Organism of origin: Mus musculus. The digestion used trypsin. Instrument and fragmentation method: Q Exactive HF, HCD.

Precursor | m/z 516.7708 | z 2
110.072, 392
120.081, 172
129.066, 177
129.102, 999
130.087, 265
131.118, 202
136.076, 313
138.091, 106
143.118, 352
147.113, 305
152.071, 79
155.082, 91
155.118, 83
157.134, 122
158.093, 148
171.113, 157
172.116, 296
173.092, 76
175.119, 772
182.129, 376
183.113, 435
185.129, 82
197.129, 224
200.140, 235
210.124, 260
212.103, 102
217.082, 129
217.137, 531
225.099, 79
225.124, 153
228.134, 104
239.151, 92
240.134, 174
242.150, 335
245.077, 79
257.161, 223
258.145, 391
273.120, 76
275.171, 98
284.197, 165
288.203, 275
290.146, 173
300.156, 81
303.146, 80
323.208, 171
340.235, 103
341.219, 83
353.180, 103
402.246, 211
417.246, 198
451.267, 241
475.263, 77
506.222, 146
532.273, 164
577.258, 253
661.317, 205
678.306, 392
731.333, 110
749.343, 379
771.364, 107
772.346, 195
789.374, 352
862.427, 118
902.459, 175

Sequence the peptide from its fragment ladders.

Since the precursor at m/z 516.7708 has charge 2+, its neutral mass is 1031.527 Da.

Reading from the C-terminal end, the y series starts at water plus a proton (19.018):
y1 175.119: +156.101 = R
y2 290.146: +115.027 = D
y4 506.222: +216.076 = a gap (could be D + T, or E + S, in either order)
y5 577.258: +71.036 = A
y6 678.306: +101.048 = T
y7 749.343: +71.037 = A
y8 862.427: +113.084 = L/I
Whole peptide (MH+) minus the last y ion: 170.11 = a gap (could be A + V, or G + L/I, in either order)

From the N-terminus, the b series, with one proton (1.007) as its origin:
b2 171.113: +170.106 = a gap (could be A + V, or G + L/I, in either order)
b3 284.197: +113.084 = L/I

Reading, N- to C-terminus: <170.106>LATA<216.076>DR (unresolved stretches are given as masses). Read L as L or I.

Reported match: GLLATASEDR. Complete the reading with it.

170.106 = GL (calculated 170.106)
216.076 = SE (calculated 216.075)
The peptide's calculated mass is 1031.525 Da.

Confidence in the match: 99%
Fragment annotation: 143.118 = a2+ | 158.093 = y1-NH3+ | 171.113 = b2+ | 175.119 = y1+ | 273.120 = y2-NH3+ | 284.197 = b3+ | 290.146 = y2+ | 506.222 = y4+ | 577.258 = y5+ | 678.306 = y6+ | 731.333 = y7-H2O+ | 749.343 = y7+ | 862.427 = y8+
Probably co-isolated: MLQEDELR/2 at m/z 517.25, with 288.203 = y2+ | 417.246 = y3+ | 532.273 = y4+ | 661.317 = y5+ | 789.374 = y6+ | 902.459 = y7+